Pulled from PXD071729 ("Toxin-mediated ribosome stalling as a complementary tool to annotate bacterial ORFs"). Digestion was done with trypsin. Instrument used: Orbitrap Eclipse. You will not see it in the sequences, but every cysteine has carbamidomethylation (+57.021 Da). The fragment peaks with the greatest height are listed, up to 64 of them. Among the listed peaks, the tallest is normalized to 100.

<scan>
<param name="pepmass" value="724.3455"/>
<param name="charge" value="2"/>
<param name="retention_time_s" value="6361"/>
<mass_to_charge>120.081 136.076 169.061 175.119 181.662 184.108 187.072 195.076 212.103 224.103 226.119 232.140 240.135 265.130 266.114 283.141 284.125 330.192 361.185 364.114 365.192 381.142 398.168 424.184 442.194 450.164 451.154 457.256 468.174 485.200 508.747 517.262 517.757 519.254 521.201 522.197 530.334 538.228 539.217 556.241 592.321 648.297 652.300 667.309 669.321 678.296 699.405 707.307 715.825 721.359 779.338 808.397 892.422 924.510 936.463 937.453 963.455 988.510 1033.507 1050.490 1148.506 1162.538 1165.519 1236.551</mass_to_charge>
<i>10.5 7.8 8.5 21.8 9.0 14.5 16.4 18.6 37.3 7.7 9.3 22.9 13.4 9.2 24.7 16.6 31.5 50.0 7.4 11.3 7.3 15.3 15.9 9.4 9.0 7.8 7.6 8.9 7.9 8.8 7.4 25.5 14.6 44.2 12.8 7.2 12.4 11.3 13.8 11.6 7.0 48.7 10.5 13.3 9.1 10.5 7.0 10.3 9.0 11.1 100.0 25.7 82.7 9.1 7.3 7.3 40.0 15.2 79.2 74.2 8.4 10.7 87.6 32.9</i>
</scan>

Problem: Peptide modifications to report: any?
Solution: Yes, oxidation to kynurenine on W11.

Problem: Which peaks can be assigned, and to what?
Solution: 175.12 y1, 365.19 y2, 592.32 y4, 721.36 y5, 808.40 y6, 936.46 y7, 1033.51 y8, 517.26 y8^2, 1162.54 y9, 187.07 b2, 508.75 y8-NH3^2, 169.06 b2-H2O, 715.83 p-NH3^2

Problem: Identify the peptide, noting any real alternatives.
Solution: EGVEPQSEQVW(+3.99)R
P(correct): 0.90